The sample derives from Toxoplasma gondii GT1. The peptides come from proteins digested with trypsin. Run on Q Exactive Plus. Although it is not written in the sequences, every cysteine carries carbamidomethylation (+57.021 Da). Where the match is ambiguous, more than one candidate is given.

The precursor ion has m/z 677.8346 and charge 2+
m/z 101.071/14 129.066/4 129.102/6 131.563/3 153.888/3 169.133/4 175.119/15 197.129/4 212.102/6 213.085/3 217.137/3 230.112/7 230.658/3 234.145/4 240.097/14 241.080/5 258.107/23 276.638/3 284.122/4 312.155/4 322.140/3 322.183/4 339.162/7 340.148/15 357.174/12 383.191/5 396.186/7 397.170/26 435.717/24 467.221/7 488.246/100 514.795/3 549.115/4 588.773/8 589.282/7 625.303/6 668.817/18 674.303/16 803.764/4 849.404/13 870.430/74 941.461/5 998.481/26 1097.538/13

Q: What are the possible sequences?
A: {"QEVGAPVADPSER": "very strong"}

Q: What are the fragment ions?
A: {"101.071": "a1", "129.066": "internal-GA", "175.119": "y1", "213.085": "internal-DP", "230.112": "a2", "240.097": "b2-H2O", "241.080": "b2-NH3", "258.107": "b2", "284.122": "internal-ADP", "339.162": "b3-H2O", "340.148": "b3-NH3", "357.174": "b3", "383.191": "internal-PVAD", "396.186": "b4-H2O", "397.170": "b4-NH3", "435.717": "y8^2", "467.221": "b5-H2O", "488.246": "y4", "668.817": "parent-H2O^2", "674.303": "y6", "849.404": "b9-H2O", "870.430": "y8", "941.461": "y9", "998.481": "y10", "1097.538": "y11"}

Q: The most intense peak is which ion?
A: m/z 488.246, ion y4, the last 4 residues (PSER), charge 1+.

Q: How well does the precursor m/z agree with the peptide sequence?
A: Expected m/z 677.8335; deviation +1.6 ppm.

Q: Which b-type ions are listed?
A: b2 and b3.